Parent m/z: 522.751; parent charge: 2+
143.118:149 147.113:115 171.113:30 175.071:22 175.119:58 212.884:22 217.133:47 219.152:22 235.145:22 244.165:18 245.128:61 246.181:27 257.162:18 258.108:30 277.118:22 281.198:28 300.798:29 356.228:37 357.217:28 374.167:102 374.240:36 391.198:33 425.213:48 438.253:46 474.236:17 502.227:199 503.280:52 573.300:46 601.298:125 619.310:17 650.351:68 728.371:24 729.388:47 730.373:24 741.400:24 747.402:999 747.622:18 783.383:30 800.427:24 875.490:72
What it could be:
1. DSTSLEHQK (tentative)
Peak annotations: y(1) at 147.113, a(2) at 175.071, y(2)-H2O at 257.162, y(6) at 741.400

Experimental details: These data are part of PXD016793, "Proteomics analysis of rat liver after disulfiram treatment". Species of origin: Rattus norvegicus. Sample conditions: strain: Sprague-Dawley; material: liver; treatment: none (standard diet alone); dose: 0 mg/kg body weight; medium: standard diet; time: 12 weeks. The sample was digested using trypsin. Data were collected with HCD fragmentation on Q Exactive.